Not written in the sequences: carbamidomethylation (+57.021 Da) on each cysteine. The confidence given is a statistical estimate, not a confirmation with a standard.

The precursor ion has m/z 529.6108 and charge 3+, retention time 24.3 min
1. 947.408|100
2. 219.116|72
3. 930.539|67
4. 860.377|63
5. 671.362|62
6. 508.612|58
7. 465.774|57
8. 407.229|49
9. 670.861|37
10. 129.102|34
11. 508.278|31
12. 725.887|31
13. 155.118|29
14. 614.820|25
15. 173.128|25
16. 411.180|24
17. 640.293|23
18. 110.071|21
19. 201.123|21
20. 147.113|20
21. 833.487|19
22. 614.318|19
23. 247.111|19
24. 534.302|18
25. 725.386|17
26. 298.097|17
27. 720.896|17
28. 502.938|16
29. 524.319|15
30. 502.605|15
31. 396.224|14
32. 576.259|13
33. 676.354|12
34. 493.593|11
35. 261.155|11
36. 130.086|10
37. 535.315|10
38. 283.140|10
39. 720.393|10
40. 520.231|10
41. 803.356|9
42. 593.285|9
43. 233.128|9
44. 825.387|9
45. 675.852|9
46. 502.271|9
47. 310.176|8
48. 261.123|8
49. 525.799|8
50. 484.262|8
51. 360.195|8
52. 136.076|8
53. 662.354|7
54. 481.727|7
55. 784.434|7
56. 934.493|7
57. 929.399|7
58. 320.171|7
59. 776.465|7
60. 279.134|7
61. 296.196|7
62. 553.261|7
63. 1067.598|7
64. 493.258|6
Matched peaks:
mz,ion
110.071,imm H
129.102,y1-H2O
130.086,y1-NH3
136.076,imm Y
147.113,y1
219.116,a2
247.111,b2
283.140,internal-PGQ
296.196,b3-CH4SO
310.176,y2
360.195,b3
396.224,internal-PGQI
407.229,y3
411.180,internal-LCH
465.774,y8(2+)
508.278,precursor-CH4SO(3+)
508.612,precursor-CH4SO(3+)+i
524.319,internal-PGQIK
534.302,y9(2+)
593.285,b5-CH4SO
614.318,y10(2+)
614.820,y10(2+)+i
670.861,y11(2+)
720.393,y12(2+)
720.896,y12(2+)+i
776.465,y6
833.487,y7
930.539,y8
1067.598,y9
Proposed peptide: M(+15.99)VLCHPGQIKPYK
Estimated probability: 0.99
Formula: C71H115N19O18S2
Precursor mass error: -0.2 ppm
Explained intensity: 53%
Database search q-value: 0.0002
Source protein: Elongation factor Tu (tuf, A0A2G9IHV0)
Protein positions: 292-304
Measured neutral mass: 1585.811 Da
Termini: one end was not made by the enzyme
Order taken from the database: Q8-K10

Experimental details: In terms of species, the sample is from Prevotella intermedia ATCC 25611 = DSM 20706. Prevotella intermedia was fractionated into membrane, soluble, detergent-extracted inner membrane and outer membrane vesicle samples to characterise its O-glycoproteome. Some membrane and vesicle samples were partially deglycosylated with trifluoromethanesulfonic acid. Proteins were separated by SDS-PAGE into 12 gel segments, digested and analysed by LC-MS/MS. Recorded for this sample: strain: ATCC 25611. For digestion, trypsin was used. Acquired on Orbitrap Fusion Lumos.